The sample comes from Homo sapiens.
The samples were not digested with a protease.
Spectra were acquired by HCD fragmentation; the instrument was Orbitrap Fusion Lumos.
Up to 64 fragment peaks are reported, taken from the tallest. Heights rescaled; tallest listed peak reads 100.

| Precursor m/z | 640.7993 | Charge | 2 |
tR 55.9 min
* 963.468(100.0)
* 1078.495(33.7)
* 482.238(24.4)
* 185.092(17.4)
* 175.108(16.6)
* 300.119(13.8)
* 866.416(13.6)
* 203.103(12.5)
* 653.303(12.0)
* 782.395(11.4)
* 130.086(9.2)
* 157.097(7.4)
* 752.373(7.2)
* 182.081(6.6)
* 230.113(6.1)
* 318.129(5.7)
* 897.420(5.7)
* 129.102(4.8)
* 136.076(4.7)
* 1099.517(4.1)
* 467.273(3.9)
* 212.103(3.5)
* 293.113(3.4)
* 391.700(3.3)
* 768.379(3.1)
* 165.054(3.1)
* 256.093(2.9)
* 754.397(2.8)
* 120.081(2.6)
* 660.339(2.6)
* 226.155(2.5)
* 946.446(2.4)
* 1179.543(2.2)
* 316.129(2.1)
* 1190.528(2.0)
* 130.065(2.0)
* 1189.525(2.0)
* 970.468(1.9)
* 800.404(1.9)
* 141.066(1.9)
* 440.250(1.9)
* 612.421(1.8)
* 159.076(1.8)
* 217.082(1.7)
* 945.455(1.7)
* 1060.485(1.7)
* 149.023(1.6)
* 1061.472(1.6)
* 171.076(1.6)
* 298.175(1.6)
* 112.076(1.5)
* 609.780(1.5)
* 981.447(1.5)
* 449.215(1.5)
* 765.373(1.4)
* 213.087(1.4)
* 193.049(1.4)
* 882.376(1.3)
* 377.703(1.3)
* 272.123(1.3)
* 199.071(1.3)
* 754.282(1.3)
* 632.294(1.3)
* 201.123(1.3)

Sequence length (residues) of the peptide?
The peptide has 10 residues.

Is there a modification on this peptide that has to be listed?
No, nothing to report.

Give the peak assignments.
182.08,y1
653.30,y4
752.37,y5
866.42,y6
963.47,y7
482.24,y7++
1078.50,y8
1179.54,y9
203.10,b2
318.13,b3
970.47,b8
1099.52,b9
293.11,y2-H2O
945.46,y7-H2O
946.45,y7-NH3
1060.49,y8-H2O
1061.47,y8-NH3
185.09,b2-H2O
300.12,b3-H2O
175.11,a2
199.07,int TD-H2O
212.10,int PN
213.09,int DP
217.08,int TD
316.13,int WE
467.27,int PNVR
782.40,int PNVRWE
136.08,immonium Y

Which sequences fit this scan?
TTDPNVRWEY
Probability: 99%

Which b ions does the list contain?
b2, b3, b8 and b9.

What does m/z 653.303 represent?
At m/z 653.303: y4, corresponding to the last 4 residues (RWEY), charge 1+.

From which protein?
Putative apolipoprotein(a)-like protein 2 (LPAL2, Q16609), residues 90 to 99.

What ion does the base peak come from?
The identity of the m/z 963.468 peak is y7: the last 7 residues (PNVRWEY), charge 1+.